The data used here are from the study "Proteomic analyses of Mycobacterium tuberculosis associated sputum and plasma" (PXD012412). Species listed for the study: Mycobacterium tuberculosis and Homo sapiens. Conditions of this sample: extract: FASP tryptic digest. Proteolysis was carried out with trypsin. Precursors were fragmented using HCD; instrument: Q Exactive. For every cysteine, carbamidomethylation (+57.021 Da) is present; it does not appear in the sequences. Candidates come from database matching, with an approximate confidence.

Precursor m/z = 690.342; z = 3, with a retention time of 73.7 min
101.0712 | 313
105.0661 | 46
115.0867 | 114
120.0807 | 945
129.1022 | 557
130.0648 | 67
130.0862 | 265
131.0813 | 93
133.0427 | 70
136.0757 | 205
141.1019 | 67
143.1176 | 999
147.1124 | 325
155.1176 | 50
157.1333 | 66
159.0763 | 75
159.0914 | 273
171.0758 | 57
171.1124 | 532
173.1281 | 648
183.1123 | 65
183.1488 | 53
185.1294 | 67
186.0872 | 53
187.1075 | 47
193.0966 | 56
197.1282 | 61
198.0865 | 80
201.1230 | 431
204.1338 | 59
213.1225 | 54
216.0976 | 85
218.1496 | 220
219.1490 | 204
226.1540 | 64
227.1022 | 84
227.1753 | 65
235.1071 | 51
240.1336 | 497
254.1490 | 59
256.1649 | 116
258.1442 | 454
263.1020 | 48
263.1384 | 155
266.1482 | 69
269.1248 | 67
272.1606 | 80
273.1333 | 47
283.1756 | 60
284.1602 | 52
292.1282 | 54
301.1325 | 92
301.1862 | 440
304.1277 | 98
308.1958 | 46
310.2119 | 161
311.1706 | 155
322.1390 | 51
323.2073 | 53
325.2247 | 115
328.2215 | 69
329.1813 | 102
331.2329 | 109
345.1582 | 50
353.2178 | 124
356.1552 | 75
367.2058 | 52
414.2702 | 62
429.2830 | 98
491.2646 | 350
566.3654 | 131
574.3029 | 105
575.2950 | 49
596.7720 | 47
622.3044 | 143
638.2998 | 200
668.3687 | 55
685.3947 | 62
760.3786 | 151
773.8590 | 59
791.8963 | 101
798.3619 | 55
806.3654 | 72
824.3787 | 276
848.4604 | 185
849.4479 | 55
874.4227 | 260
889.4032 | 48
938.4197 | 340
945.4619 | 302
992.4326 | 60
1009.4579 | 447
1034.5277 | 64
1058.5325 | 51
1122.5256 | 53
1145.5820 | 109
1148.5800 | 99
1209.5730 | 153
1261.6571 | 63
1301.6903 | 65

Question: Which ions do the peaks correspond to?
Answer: 101.07 -> immonium Q, 129.10 -> y1-H2O, 130.09 -> y1-NH3, 136.08 -> immonium Y, 147.11 -> y1, 159.09 -> immonium W, 187.11 -> y2-NH3, 198.09 -> b2-H2O, 204.13 -> y2, 216.10 -> b2, 283.18 -> y3-H2O, 284.16 -> y3-NH3, 301.19 -> y3, 429.28 -> y4, 668.37 -> y6-NH3, 685.39 -> y6, 848.46 -> y7, 1148.58 -> y9, 1261.66 -> y10

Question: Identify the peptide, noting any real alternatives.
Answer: SQDISNYLNWYQQKPGK
Est. probability: 95%